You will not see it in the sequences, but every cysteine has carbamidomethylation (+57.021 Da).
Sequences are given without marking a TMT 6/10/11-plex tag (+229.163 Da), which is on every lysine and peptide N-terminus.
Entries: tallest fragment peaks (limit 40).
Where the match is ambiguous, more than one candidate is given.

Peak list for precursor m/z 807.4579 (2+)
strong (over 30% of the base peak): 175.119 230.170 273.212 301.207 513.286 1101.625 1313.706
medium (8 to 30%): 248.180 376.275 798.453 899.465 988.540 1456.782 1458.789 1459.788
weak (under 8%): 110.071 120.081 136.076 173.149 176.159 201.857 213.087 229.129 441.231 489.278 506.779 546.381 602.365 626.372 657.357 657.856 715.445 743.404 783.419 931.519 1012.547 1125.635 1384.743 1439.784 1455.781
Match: APDLGSEILGSVAR
Confidence: 99%
Elemental formula: C67[13C]4H121N18[15N]O23; Precursor mass error: +1.6 ppm; Intensity explained: 78%; Bond coverage: 8 of 13; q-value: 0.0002; Measured neutral mass: 1612.901 Da
Identified fragments: y1 175.119 | int PD 213.087 | y2-NH3 229.129 | intact tag 230.170 | a1 273.212 | b1 301.207 | y5 489.278 | b3 513.286 | y6 602.365 | b4 626.372 | y13^2 657.357 | y13^2 iso1 657.856 | y7 715.445 | precursor-H2O^2 798.453 | b7 899.465 | y9 931.519 | y10 988.540 | b8 1012.547 | y11 1101.625 | b9 1125.635 | y13 1313.706 | b13 1439.784

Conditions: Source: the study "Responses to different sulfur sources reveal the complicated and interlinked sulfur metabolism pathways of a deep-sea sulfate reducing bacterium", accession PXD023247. Derived from Oceanidesulfovibrio marinus. Experimental condition: run type: fraction series; strain: CS1; material: cells. The protease here was trypsin. Fragmentation by HCD; spectra measured on Q Exactive Plus.